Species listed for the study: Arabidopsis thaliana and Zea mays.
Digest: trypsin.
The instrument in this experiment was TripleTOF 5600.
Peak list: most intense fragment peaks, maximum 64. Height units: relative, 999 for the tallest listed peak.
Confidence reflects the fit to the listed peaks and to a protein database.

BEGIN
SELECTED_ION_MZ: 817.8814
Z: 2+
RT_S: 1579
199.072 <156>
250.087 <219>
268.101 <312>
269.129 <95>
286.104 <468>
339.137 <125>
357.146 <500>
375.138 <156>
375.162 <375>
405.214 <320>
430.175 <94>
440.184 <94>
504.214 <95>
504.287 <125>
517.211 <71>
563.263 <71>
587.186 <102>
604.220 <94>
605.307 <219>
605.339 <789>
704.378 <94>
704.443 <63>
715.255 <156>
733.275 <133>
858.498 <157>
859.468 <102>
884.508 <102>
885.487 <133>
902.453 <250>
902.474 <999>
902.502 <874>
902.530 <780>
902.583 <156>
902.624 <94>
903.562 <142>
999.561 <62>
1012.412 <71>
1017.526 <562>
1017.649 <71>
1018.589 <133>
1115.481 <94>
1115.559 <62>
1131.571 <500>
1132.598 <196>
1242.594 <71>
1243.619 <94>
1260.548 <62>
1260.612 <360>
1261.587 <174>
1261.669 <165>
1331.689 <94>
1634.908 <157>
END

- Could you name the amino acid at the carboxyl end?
  Residue: arginine (R).

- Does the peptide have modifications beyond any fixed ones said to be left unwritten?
  Yes, record acetylation on the N-terminus.

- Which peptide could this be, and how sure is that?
  [Acetyl]-SSSAENDPTVTVTER
Match probability: 0.99
Runners-up: none

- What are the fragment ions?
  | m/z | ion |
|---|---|
| 405.214 | y3 |
| 504.287 | y4 |
| 605.339 | y5 |
| 704.378 | y6 |
| 902.502 | y8 |
| 1017.526 | y9 |
| 1131.571 | y10 |
| 1260.612 | y11 |
| 1331.689 | y12 |
| 375.162 | b4 |
| 504.214 | b5 |
| 733.275 | b7 |
| 884.508 | y8-H2O |
| 885.487 | y8-NH3 |
| 999.561 | y9-H2O |
| 1242.594 | y11-H2O |
| 1243.619 | y11-NH3 |
| 199.072 | b2-H2O |
| 286.104 | b3-H2O |
| 357.146 | b4-H2O |
| 715.255 | b7-H2O |
| 1012.412 | b10-H2O |